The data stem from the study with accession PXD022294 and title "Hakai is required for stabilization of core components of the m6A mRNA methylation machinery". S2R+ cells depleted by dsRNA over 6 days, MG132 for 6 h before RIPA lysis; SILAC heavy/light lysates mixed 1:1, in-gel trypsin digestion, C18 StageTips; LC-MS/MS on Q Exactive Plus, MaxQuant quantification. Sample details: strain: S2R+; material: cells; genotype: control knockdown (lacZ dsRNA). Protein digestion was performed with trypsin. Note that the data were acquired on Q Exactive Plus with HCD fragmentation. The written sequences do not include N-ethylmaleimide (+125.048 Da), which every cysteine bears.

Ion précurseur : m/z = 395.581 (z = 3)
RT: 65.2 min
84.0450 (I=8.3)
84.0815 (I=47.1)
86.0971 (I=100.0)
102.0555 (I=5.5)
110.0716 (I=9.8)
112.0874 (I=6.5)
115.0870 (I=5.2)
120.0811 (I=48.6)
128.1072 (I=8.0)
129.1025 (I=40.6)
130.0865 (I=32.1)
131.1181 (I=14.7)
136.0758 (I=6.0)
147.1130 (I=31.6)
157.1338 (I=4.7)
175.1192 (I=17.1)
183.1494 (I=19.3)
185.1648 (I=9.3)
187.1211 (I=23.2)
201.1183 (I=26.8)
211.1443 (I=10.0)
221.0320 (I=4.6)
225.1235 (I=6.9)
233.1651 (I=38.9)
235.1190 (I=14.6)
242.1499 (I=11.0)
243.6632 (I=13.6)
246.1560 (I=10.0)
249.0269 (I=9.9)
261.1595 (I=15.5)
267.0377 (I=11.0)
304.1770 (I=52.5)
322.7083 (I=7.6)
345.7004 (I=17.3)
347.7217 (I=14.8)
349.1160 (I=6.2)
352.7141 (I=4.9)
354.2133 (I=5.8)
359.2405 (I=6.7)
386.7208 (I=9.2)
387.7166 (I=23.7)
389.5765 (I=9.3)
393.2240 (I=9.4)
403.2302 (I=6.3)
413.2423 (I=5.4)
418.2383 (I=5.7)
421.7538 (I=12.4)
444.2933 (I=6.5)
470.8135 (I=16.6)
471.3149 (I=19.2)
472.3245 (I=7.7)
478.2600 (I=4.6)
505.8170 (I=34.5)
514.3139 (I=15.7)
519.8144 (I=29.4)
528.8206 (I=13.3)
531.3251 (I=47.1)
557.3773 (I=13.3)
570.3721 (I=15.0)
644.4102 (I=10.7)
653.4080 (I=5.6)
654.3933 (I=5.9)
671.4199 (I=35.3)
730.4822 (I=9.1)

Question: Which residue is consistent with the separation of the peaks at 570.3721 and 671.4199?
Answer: The spacing of 101.0478 matches threonine (T), whose residue mass is 101.0477.

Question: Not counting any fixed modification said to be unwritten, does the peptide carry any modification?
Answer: Nope.

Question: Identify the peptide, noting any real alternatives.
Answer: RFPITARPVK, probability 99%

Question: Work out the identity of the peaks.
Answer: Imm-K-17 84.0815; Imm-L/I 86.0971; Imm-R-17 112.0874; Imm-F 120.0811; y1-18 129.1025; y1-17 130.0865; y1 147.1130; int(PI-28) 183.1494; b3^2 201.1183; int(PI) 211.1443; b2 304.1770; prec-18^3 389.5765; b7-17^2 413.2423; b7^2 421.7538; b4 514.3139; b9^2 519.8144; y5 570.3721; y6-18 653.4080; y6-17 654.3933; y6 671.4199

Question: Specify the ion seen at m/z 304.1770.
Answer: Ion: b2. m/z: 304.1770. Corresponds to the first 2 residues (RF), charge 1+.

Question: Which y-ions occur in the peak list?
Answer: y1, y5 and y6.

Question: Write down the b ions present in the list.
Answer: b2, b3, b4, b7 and b9.